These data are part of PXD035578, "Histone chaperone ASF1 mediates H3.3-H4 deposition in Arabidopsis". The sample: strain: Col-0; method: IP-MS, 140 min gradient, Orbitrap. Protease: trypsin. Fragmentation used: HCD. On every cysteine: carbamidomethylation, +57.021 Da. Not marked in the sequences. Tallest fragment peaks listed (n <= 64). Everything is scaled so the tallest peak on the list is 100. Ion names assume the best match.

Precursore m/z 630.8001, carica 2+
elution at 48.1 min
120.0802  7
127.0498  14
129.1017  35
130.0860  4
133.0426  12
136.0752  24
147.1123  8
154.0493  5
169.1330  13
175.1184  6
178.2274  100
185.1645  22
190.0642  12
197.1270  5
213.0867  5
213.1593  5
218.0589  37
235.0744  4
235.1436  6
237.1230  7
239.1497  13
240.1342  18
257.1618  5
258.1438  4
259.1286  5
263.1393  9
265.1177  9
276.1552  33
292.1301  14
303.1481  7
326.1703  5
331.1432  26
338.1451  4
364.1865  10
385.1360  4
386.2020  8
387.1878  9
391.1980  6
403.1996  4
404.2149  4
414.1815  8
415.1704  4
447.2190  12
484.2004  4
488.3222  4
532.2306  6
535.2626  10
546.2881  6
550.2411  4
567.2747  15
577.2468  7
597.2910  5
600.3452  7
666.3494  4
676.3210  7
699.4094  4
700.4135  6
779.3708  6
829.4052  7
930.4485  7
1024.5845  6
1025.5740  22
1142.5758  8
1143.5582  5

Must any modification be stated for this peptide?
No reportable modification.

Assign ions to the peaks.
- 133.04: a1
- 136.08: imm Y
- 190.06: a2
- 218.06: b2
- 258.14: y2-H2O
- 259.13: y2-NH3
- 276.16: y2
- 303.15: a3
- 331.14: b3
- 364.19: internal-TYV
- 386.20: y3-H2O
- 387.19: y3-NH3
- 391.20: internal-VYQ
- 404.21: y3
- 414.18: b4-H2O
- 550.24: y4-NH3
- 567.27: y4
- 577.25: b5-H2O
- 666.35: y5
- 676.32: b6-H2O
- 829.41: y6
- 930.45: y7

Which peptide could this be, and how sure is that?
#1 CGLTYVYQKE, 0.99